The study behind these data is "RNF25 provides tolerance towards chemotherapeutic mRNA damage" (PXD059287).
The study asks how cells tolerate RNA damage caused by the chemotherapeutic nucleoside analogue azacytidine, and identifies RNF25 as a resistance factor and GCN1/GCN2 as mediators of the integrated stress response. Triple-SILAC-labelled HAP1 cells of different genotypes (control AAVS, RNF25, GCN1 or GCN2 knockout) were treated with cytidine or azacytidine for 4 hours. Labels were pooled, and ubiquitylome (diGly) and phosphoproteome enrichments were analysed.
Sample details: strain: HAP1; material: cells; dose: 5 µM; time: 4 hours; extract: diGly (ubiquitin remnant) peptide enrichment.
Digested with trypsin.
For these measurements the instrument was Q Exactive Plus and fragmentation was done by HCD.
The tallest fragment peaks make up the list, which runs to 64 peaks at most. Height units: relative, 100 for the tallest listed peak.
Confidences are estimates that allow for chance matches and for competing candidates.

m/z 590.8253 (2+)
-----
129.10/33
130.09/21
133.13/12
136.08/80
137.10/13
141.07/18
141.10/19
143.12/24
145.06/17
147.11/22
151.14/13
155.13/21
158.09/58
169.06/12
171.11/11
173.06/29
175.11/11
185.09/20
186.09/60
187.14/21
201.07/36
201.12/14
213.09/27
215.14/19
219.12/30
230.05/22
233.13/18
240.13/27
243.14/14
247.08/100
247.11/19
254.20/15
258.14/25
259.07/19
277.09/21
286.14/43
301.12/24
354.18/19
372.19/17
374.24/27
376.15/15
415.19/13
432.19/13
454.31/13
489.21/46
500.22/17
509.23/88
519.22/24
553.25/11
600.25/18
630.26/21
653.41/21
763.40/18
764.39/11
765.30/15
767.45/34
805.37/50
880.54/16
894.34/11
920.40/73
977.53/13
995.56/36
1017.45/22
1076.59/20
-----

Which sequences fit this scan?
NADLNAQTVVK[Label:13C(6)15N(2)] (confidence 99%)

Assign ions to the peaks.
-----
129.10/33 unassigned
130.09/21 unassigned
133.13/12 unassigned
136.08/80 unassigned
137.10/13 unassigned
141.07/18 unassigned
141.10/19 unassigned
143.12/24 unassigned
145.06/17 unassigned
147.11/22 unassigned
151.14/13 unassigned
155.13/21 unassigned
158.09/58 a2
169.06/12 b2-NH3
171.11/11 unassigned
173.06/29 unassigned
175.11/11 unassigned
185.09/20 unassigned
186.09/60 b2
187.14/21 unassigned
201.07/36 unassigned
201.12/14 unassigned
213.09/27 unassigned
215.14/19 unassigned
219.12/30 unassigned
230.05/22 unassigned
233.13/18 unassigned
240.13/27 unassigned
243.14/14 unassigned
247.08/100 unassigned
247.11/19 unassigned
254.20/15 y2
258.14/25 unassigned
259.07/19 unassigned
277.09/21 unassigned
286.14/43 unassigned
301.12/24 b3
354.18/19 unassigned
372.19/17 unassigned
374.24/27 unassigned
376.15/15 unassigned
415.19/13 unassigned
432.19/13 unassigned
454.31/13 y4
489.21/46 unassigned
500.22/17 unassigned
509.23/88 unassigned
519.22/24 unassigned
553.25/11 unassigned
600.25/18 unassigned
630.26/21 unassigned
653.41/21 y6
763.40/18 unassigned
764.39/11 unassigned
765.30/15 unassigned
767.45/34 y7
805.37/50 unassigned
880.54/16 y8
894.34/11 unassigned
920.40/73 unassigned
977.53/13 unassigned
995.56/36 y9
1017.45/22 unassigned
1076.59/20 unassigned
-----